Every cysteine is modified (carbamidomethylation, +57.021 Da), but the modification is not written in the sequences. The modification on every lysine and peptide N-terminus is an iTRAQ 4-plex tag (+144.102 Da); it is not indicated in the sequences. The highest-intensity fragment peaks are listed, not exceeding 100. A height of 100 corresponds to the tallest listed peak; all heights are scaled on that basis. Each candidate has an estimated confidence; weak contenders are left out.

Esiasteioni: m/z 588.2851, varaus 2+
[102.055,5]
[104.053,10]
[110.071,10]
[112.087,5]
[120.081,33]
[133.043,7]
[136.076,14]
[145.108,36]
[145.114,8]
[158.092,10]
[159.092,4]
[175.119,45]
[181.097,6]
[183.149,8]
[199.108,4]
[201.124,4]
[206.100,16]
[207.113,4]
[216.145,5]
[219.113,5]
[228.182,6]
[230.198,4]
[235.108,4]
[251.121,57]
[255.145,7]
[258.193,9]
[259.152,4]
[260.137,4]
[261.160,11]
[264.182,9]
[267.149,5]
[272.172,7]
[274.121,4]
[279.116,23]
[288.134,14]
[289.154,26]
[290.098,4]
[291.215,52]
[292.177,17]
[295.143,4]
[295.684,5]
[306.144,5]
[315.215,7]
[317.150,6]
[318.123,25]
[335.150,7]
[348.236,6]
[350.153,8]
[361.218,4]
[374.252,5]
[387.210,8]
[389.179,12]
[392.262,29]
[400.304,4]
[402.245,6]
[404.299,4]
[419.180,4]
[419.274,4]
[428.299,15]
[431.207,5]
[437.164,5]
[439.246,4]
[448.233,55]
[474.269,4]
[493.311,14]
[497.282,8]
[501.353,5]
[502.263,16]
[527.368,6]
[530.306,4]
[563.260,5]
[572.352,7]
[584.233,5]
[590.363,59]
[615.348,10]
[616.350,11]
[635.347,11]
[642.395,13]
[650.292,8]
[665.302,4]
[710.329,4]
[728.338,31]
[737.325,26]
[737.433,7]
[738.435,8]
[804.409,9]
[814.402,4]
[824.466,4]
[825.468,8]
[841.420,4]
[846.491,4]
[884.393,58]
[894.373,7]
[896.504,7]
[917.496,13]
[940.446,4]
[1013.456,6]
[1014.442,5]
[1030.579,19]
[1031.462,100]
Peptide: FFSSDICR
Est. probability: 99%
Chemical formula: C49[13C]3H78N13[15N]O15S | Calculated monoisotopic mass: 1174.5563 Da | Explained intensity: 32% | Bond coverage: 7 of 7 | Protein's organism: Mus musculus
Marked peaks: 884.393 y(7) | 448.233 y(3) | 175.119 y(1) | 145.108 intact tag | 120.081 imm. F | 728.338 b(5) | 737.325 y(6) | 318.123 y(2)-NH3 | 292.177 b(1) | 158.092 y(1)-NH3 | 264.182 a(1) | 650.292 y(5) | 133.043 imm. C(cam) | 335.150 y(2) | 112.087 imm. R-NH3 | 437.164 internal-FSSD | 563.260 y(4) | 431.207 y(3)-NH3 | 841.420 b(6) | 710.329 b(5)-H2O | 290.098 internal-SSD | 439.246 b(2)

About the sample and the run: The sample was prepared from Mus musculus. Recorded for this sample: material: sperm; itraq mix: Cmtm4 knockout and wild type. Enzyme: trypsin. Data were collected on Q Exactive.